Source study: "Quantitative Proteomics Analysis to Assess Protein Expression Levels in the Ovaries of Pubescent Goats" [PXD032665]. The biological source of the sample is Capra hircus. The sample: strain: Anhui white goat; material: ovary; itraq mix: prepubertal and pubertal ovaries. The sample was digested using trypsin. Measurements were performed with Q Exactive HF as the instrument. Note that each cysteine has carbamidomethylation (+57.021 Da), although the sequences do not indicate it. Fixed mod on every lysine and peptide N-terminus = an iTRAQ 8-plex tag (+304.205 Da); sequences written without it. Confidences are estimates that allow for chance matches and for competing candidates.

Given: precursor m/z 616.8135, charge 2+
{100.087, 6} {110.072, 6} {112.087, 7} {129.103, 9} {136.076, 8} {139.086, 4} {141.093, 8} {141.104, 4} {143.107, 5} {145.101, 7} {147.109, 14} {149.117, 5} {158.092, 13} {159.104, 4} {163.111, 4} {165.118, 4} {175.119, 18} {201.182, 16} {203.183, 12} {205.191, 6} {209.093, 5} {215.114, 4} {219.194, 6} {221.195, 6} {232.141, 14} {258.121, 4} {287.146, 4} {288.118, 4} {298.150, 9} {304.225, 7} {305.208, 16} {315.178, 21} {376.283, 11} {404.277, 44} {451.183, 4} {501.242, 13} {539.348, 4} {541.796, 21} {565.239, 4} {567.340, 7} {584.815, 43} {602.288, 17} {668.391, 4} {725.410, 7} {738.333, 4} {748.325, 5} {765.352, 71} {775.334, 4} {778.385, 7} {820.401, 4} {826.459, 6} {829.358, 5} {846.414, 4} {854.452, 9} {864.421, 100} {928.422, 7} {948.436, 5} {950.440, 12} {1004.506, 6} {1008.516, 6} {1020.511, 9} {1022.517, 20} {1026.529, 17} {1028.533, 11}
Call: VYTGEM[Oxidation]GR, 99%
Precursor mass error: -4.0 ppm
Explained intensity: 45%
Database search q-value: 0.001
Annotated peaks:
* 112.087 = imm R-17
* 136.076 = imm Y
* 158.092 = y1-17
* 175.119 = y1
* 215.114 = y2-17
* 232.141 = y2
* 288.118 = int TGE
* 315.178 = y3-64
* 376.283 = a1
* 404.277 = b1
* 451.183 = int YTGE
* 501.242 = y5-64
* 539.348 = a2
* 565.239 = y5
* 567.340 = b2
* 584.815 = p-64^2
* 602.288 = y6-64
* 668.391 = b3
* 725.410 = b4
* 765.352 = y7-64
* 826.459 = a5
* 829.358 = y7
* 854.452 = b5